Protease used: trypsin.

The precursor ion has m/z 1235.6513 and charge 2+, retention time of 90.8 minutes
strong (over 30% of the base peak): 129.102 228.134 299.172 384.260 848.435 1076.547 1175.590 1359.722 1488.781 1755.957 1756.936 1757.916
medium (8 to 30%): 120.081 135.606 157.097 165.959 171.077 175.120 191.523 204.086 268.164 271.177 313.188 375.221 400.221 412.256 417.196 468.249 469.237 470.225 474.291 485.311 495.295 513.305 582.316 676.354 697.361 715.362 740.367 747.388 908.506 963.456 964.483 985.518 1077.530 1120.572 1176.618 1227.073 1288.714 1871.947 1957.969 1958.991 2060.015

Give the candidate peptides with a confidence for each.
GVAALTSDPAVQ[Deamidated]AIVLDTASDVLDK [0.99]

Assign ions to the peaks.
- y3, 375.22
- y4, 474.29
- y6, 676.35
- y7, 747.39
- y8, 848.44
- y9, 963.46
- y10, 1076.55
- y12, 1288.71
- y13, 1359.72
- y14, 1488.78
- y17, 1755.96
- y19, 1957.97
- b2, 157.10
- b3, 228.13
- b4, 299.17
- b5, 412.26
- b6, 513.31
- b8, 715.36
- b6-H2O, 495.30
- b7-H2O, 582.32
- b8-H2O, 697.36
- a2, 129.10
- a4, 271.18
- a5, 384.26
- a6, 485.31
- internal-PAV, 268.16
- internal-LTSD, 417.20
- internal-PAVQ[Deamidated]A, 468.25

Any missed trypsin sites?
Missed cleavages: none.